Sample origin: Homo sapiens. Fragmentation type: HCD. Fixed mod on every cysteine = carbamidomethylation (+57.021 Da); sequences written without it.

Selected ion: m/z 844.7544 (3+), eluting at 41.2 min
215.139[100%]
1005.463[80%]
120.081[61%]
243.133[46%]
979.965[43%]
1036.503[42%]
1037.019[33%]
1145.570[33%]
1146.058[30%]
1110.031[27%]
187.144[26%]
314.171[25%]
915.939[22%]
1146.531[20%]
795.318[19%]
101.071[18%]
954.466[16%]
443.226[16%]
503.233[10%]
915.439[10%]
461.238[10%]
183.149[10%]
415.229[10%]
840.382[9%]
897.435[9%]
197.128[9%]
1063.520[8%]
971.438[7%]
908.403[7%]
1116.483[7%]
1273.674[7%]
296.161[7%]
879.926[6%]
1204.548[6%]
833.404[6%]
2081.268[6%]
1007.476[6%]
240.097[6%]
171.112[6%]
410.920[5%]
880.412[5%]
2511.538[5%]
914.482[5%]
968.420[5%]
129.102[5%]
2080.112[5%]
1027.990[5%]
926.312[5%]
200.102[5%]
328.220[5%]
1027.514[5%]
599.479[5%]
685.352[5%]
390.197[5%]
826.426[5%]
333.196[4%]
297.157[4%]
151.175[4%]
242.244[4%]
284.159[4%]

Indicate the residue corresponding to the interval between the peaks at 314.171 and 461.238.
gap=147.067; residue=phenylalanine (F); residue mass=147.068

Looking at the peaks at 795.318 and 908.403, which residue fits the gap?
Gap: 113.085 | Match: leucine or isoleucine (L/I) | Residue mass: 113.084

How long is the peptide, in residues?
It has 23 residues.

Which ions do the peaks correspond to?
795.318: y7, 908.403: y8 +L, 1005.463: y9 +P, 503.233: y9 2+, 1204.548: y11 +AQ, 879.926: y16 2+, 915.439: y17 2+ +A, 979.965: y18 2+ +E, 1036.503: y19 2+ +L, 1110.031: y20 2+ +F, 1145.570: y21 2+ +A, 243.133: b2 +EL, 314.171: b3 +A, 461.238: b4 +F, 2080.112: b19, 1116.483: y10-NH3, 971.438: y18-NH3 2+, 1027.514: y19-H2O 2+, 1027.990: y19-NH3 2+, 296.161: b3-H2O, 443.226: b4-H2O, 685.352: b6-H2O, 215.139: a2, 171.112: internal LG, 200.102: internal QA, 297.157: internal AQP, 101.071: Imm-Q, 120.081: Imm-F

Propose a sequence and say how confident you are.
ELAFLEAARQQAAQPLGERDGDF (almost certain, 99%)

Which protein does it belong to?
Ethanolamine-phosphate cytidylyltransferase (PCYT2, Q99447), residues 367 to 389.